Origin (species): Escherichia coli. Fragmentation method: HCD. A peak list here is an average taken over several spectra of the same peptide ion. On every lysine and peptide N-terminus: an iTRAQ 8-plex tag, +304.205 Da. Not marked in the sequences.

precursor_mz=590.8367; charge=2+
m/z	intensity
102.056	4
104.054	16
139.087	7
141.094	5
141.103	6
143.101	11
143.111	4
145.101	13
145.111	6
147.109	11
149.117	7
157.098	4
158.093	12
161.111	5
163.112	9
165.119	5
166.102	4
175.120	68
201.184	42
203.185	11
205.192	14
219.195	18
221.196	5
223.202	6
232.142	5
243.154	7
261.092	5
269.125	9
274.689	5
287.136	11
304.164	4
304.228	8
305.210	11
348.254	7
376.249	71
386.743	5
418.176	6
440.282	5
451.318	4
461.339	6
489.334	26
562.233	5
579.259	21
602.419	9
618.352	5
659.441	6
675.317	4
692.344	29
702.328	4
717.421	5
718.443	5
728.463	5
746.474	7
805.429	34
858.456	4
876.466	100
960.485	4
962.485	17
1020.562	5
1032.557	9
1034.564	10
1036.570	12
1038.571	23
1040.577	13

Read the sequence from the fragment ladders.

The precursor ion (m/z 590.8367, charge 2+) has a neutral mass of 1179.659 Da.

y ladder, read from the C-terminal end, beginning with water plus a proton (19.018):
y1 175.120: +156.102 = R
y2 304.164: +129.044 = E
y? 579.259: +275.095 = a gap that could be M(+15.99) + Q
y? 692.344: +113.085 = L/I
y? 805.429: +113.085 = L/I
Subtracting the last y ion from MH+: 375.24 = A with the terminal +304.21

The b ladder begins at 1.007 (a proton) and is read from the N-terminus:
b1 376.249: +375.242 = A with the terminal +304.21
b2 489.334: +113.085 = L/I
b3 602.419: +113.085 = L/I
b4 659.441: +57.022 = G
b5 746.474: +87.033 = S
Final b -> MH+ less water: 416.18 = residues not identified by this step

Given the precursor mass, the b ion at 746.474 and the y ion at 304.164 break bonds that are 131.04 apart: M

The peptide assignment is AILGSMER, for which the calculated mass is 1179.659 Da. Note that the steps do not separate L from I.

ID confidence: 0.99
Labelled peaks:
102.056,Imm-E
104.054,Imm-M
158.093,y_1-NH3
175.120,y_1
261.092,int. ME
287.136,y_2-NH3
304.164,y_2
305.210,tag ion
348.254,a_1
376.249,b_1
418.176,y_3-NH3
461.339,a_2
489.334,b_2
562.233,y_5-NH3
579.259,y_5
602.419,b_3
659.441,b_4
675.317,y_6-NH3
692.344,y_6
728.463,b_5-H2O
746.474,b_5
805.429,y_7